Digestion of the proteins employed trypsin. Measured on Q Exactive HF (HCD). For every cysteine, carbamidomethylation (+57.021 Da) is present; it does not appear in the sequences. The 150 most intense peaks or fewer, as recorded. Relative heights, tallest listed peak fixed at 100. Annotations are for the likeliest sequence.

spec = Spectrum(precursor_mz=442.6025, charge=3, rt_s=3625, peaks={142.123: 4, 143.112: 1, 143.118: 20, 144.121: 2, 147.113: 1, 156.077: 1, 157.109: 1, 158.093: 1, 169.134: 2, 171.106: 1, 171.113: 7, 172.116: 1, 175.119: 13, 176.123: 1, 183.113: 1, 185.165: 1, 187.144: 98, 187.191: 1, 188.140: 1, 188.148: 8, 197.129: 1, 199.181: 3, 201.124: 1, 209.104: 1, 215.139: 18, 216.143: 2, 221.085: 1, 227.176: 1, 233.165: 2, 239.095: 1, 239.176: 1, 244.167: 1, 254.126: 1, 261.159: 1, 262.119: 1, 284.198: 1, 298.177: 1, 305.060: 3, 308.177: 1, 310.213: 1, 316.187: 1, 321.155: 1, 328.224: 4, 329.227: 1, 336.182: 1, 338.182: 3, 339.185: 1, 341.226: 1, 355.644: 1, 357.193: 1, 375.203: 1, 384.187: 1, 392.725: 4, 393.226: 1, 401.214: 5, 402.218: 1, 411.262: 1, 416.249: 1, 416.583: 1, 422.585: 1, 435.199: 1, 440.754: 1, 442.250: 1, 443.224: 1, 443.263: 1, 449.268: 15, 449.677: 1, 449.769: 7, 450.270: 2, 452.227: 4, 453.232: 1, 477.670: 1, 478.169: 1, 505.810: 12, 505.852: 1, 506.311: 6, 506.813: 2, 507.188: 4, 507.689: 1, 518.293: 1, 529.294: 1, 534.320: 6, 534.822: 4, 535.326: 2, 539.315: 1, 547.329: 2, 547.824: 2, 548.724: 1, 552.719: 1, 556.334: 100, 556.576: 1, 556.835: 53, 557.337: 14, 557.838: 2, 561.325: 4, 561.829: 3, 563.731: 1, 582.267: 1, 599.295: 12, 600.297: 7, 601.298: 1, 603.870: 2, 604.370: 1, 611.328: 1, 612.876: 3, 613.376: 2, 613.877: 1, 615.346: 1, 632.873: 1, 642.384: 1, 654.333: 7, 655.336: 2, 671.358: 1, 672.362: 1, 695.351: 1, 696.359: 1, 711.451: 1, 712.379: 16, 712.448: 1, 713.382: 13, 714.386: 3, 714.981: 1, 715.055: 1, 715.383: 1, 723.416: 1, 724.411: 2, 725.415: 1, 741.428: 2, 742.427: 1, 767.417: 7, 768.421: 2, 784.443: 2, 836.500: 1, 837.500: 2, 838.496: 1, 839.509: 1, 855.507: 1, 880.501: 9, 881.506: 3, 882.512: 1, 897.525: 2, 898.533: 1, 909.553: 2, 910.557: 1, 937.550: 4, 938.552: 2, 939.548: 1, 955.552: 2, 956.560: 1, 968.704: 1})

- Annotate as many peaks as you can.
  175.119 -> y1, 401.214 -> y3, 671.358 -> y5, 336.182 -> y5²⁺, 784.443 -> y6, 392.725 -> y6²⁺, 897.525 -> y7, 449.268 -> y7²⁺, 505.810 -> y8²⁺, 556.334 -> y9²⁺, 612.876 -> y10²⁺, 215.139 -> b2, 316.187 -> b3, 157.109 -> y1-H2O, 158.093 -> y1-NH3, 384.187 -> y3-NH3, 654.333 -> y5-NH3, 767.417 -> y6-NH3, 880.501 -> y7-NH3, 440.754 -> y7-NH3²⁺, 547.329 -> y9-H2O²⁺, 603.870 -> y10-H2O²⁺, 197.129 -> b2-H2O, 298.177 -> b3-H2O, 411.262 -> b4-H2O, 187.144 -> a2, 199.181 -> int(IL-CO), 227.176 -> int(IL), 310.213 -> int(ITI-H2O), 328.224 -> int(ITI), 176.123 -> y1+i, 188.148 -> a2+i, 216.143 -> b2+i, 329.227 -> int(ITI)+i, 393.226 -> y6²⁺+i, 402.218 -> y3+i, 449.769 -> y7²⁺+i, 450.270 -> y7²⁺+2i, 506.311 -> y8²⁺+i, 506.813 -> y8²⁺+2i, 556.835 -> y9²⁺+i, 557.337 -> y9²⁺+2i, 557.838 -> y9²⁺+3i, 604.370 -> y10-H2O²⁺+i, 613.376 -> y10²⁺+i, 613.877 -> y10²⁺+2i, 655.336 -> y5-NH3+i, 672.362 -> y5+i, 768.421 -> y6-NH3+i, 881.506 -> y7-NH3+i, 882.512 -> y7-NH3+2i, 898.533 -> y7+i

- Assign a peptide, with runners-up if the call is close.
  TITILINRPER [high]
Likely interfering peptide: AVLFNYR [z=2] - 171.113 -> b2, 284.198 -> b3, 338.182 -> y2, 452.227 -> y3, 599.295 -> y4, 712.379 -> y5